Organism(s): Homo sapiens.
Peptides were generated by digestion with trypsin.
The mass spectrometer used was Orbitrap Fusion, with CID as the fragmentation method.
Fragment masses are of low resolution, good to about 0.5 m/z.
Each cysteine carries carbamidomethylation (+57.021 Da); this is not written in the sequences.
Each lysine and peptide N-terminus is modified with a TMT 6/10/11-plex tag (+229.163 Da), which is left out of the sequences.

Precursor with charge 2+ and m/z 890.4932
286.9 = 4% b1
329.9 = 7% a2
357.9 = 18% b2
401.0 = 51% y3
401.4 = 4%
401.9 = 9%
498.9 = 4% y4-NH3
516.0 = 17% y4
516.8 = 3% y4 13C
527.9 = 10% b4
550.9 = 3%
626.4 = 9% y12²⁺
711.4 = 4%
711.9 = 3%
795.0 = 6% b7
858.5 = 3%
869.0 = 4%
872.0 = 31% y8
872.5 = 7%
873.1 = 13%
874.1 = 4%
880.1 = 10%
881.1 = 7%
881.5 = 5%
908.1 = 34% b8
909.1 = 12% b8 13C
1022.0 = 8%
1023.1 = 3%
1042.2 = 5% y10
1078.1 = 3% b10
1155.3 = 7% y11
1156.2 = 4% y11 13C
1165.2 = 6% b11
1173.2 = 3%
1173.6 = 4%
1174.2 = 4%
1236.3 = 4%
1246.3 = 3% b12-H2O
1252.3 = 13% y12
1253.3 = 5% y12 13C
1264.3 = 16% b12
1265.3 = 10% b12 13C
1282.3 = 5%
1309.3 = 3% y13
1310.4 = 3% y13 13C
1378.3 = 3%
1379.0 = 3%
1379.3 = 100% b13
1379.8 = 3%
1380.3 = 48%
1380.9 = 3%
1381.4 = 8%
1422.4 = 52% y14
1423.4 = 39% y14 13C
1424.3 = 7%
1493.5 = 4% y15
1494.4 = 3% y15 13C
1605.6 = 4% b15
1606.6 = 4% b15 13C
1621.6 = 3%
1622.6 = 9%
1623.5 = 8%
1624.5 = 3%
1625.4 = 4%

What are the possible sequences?
GAP[+15.9949]GPP[+15.9949]GLP[+15.9949]GSVDLLR
How sure: 85%
Could also be: nothing close

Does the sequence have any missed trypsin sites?
No.

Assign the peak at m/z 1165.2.
m/z 1165.2 represents b11, namely the first 11 residues (GAPGPPGLPGS), charge 1+.